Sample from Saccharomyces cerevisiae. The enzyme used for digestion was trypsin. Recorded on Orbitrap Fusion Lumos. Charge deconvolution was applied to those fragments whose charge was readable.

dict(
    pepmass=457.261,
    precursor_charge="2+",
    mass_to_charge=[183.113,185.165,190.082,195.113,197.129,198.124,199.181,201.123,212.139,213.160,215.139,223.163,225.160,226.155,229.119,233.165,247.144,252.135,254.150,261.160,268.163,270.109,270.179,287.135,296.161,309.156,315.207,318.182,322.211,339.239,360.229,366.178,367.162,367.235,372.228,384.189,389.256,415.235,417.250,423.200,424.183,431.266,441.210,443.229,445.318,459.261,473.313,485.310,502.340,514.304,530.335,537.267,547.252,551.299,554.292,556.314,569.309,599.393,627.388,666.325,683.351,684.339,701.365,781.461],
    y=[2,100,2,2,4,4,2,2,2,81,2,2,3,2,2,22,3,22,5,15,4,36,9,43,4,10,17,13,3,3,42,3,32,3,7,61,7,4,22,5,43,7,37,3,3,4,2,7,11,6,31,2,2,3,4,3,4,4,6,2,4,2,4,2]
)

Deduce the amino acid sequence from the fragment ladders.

The neutral mass is 912.507 Da for the 2+ precursor at m/z 457.261.

y-ion ladder, read starting at the C-terminus, from H2O plus a proton (19.018):
y2 190.082: +171.064 = maybe G + N; order not shown
y3 287.135: +97.053 = P
y4 384.189: +97.054 = P
y5 441.210: +57.021 = G
y6 554.292: +113.082 = L/I
y7 701.365: +147.073 = F
Last y -> MH+ (whole peptide): 212.15 = maybe L/I + V; order not shown

b series from the N-terminal end, starting value H+ (1.007):
b2 213.160: +212.153 = maybe L/I + V; order not shown
b3 360.229: +147.069 = F
b4 473.313: +113.084 = L/I
b5 530.335: +57.022 = G
b6 627.388: +97.053 = P
b8 781.461: +154.073 = maybe G + P; order not shown
Mass difference, last b ion to MH+ minus H2O: 114.04 = N

Given the precursor mass, the b ion at 781.461 and the y ion at 190.082 break bonds that are 57.02 apart: G

Sequence with mass gaps: <gap 212.153>FLGPPGN. Mass does not tell L from I, so L stands for either.

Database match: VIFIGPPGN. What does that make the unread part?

VI weighs 212.152, for the gap of 212.153.
Calculated mass 912.507 Da; observed 912.507 Da.

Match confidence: 0.99
Identified fragments: 185.165 is a2, 190.082 is y2, 195.113 is PP internal, 213.160 is b2, 233.165 is IF-CO internal, 252.135 is GPP internal, 261.160 is IF internal, 268.163 is IGP internal, 270.109 is y3-NH3, 287.135 is y3, 309.156 is GPPG internal, 318.182 is FIG internal, 360.229 is b3, 366.178 is y4-H2O, 367.162 is y4-NH3, 384.189 is y4, 415.235 is FIGP internal, 424.183 is y5-NH3, 431.266 is IFIG internal, 441.210 is y5, 445.318 is a4, 473.313 is b4, 502.340 is a5, 530.335 is b5, 537.267 is y6-NH3, 554.292 is y6, 599.393 is a6, 627.388 is b6, 684.339 is y7-NH3, 701.365 is y7, 781.461 is b8